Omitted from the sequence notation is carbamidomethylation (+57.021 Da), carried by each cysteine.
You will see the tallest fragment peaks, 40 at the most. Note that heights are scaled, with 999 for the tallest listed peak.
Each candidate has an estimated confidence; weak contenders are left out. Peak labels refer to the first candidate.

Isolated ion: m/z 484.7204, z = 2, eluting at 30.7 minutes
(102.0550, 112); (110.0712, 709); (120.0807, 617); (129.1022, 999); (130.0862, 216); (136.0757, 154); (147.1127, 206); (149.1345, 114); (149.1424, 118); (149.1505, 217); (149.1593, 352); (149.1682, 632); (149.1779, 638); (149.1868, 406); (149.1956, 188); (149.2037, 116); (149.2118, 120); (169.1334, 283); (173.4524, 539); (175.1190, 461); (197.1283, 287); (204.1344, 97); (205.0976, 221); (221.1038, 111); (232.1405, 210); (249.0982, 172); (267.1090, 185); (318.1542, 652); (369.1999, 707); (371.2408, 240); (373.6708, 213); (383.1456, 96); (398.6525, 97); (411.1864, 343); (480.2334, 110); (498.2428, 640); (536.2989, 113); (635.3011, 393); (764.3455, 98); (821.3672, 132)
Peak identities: y1 +R at 175.12, y2 +G at 232.14, y3 +H at 369.20, y4 +E at 498.24, y5 +H at 635.30, y5 2+ at 318.15, y6 +E at 764.35, y7 +G at 821.37, y7 2+ at 411.19, b2 +FG at 205.10, y4-H2O at 480.23, y6-H2O 2+ at 373.67, internal EH-H2O at 249.10, internal EH at 267.11, immonium E at 102.06, immonium H at 110.07, immonium F at 120.08
Rank 1: FGEHEHGR, probability 99%
Chemical formula: C41H57N15O13
Calculated monoisotopic mass: 967.4260 Da
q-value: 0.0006
Measured neutral mass: 967.426 Da
Order taken from the database: none

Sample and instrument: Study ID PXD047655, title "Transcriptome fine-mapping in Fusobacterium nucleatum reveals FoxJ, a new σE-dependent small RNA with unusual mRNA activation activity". Source species: Fusobacterium nucleatum subsp. nucleatum ATCC 23726. Recorded for this sample: strain: ATCC 23726; material: cells; genome: NZ_CP028109.1. The digest was prepared with trypsin. These are HCD spectra acquired on Orbitrap Fusion.